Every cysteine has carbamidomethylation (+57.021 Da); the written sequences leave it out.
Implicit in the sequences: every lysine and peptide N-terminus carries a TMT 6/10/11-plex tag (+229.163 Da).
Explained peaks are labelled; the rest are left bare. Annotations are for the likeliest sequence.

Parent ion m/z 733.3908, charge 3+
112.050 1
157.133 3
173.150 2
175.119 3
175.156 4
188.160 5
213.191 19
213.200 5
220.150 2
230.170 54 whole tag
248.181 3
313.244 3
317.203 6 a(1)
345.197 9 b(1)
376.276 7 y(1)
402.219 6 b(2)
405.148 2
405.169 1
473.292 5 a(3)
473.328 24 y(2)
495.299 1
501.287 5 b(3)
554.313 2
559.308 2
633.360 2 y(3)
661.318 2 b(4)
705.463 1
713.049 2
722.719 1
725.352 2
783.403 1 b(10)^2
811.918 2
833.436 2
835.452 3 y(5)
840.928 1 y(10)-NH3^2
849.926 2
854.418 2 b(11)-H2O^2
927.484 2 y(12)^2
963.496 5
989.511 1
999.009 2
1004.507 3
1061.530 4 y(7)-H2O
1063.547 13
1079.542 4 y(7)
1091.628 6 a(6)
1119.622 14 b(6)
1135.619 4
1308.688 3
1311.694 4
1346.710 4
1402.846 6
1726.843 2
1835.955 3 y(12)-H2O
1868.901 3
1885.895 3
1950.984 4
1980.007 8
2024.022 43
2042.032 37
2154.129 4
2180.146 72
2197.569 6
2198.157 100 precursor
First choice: DGVCTKPM(ox)TTCPK
Estimated confidence: 99%
Alternative assignments: none
PTMs: oxidation on M8
Calculated monoisotopic mass: 2197.1514 Da
Explained intensity: 47%
Bond coverage: 9 of 12
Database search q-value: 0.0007
Observed mass: 2197.151 Da

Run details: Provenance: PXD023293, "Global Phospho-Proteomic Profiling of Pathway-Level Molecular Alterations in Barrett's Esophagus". Organism of origin: Homo sapiens. The sample: material: esophageal biopsy; multiplexed: Barrett's esophagus, paired adjacent normal and non-Barrett's control biopsies. Peptides were produced with trypsin as the protease. MS instrument: Q Exactive HF-X. Fragment m/z values are singly charged equivalents where a charge could be assigned, and as recorded otherwise.